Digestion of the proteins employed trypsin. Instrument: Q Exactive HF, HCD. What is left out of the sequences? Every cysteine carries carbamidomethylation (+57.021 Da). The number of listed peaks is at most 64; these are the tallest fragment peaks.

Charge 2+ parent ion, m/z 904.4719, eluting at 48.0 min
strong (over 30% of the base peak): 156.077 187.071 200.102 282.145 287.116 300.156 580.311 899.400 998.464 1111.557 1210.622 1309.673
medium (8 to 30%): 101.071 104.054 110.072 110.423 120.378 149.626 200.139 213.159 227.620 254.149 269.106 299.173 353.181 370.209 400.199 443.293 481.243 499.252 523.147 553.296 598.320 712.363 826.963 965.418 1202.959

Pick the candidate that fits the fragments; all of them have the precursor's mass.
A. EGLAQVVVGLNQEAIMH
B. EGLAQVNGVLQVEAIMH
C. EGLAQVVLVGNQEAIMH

Option C. For the b and y ions, the match counts are 10 for A, 10 for B and 12 for C.

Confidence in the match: 0.99
Fragment assignments:
  101.071 imm(Q)
  104.054 imm(M)
  110.072 imm(H)
  156.077 y1
  187.071 b2
  200.102 int(AQ)
  213.159 int(VL)
  269.106 y2-H2O
  282.145 b3-H2O
  287.116 y2
  299.173 int(AQV)
  300.156 b3
  353.181 b4-H2O
  370.209 int(GLAQ)
  400.199 y3
  481.243 b5-H2O
  499.252 b5
  580.311 b6-H2O
  598.320 b6
  899.400 y8
  998.464 y9
  1111.557 y10
  1210.622 y11
  1309.673 y12